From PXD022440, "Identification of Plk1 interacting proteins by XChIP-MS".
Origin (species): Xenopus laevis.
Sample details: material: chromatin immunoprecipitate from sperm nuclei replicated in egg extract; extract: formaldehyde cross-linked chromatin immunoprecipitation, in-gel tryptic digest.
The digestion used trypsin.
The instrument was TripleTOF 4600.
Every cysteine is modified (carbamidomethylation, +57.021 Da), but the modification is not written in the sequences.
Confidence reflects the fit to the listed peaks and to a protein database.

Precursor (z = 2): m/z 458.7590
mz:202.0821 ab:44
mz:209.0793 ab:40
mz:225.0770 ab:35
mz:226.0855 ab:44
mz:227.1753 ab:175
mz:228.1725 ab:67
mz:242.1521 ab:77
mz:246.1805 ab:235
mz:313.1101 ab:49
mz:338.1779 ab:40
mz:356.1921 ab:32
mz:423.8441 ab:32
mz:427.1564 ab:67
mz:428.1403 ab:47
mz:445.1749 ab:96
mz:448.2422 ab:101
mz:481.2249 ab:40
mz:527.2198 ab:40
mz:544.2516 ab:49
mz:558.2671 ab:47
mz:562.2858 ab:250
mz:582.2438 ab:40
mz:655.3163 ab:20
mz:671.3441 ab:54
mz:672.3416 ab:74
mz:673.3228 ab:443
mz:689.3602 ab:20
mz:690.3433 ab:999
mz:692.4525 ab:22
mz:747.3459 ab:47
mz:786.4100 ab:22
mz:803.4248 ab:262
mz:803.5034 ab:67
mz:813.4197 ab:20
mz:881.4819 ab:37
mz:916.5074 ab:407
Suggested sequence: LLQNSDVK, 99%
Mods: none
Error: +1.0 ppm
Explained intensity: 78%
Protein's organism: Xenopus laevis
Peak labels: y2 (246.1805); y4 (448.2422); y5 (562.2858); y6 (690.3433); y7 (803.4248); b2 (227.1753); b6 (671.3441); y2-H2O (228.1725); y6-H2O (672.3416); y6-NH3 (673.3228); y7-NH3 (786.4100); precursor (916.5074); internal-NS (202.0821); internal-LQ (242.1521); internal-LQN (356.1921)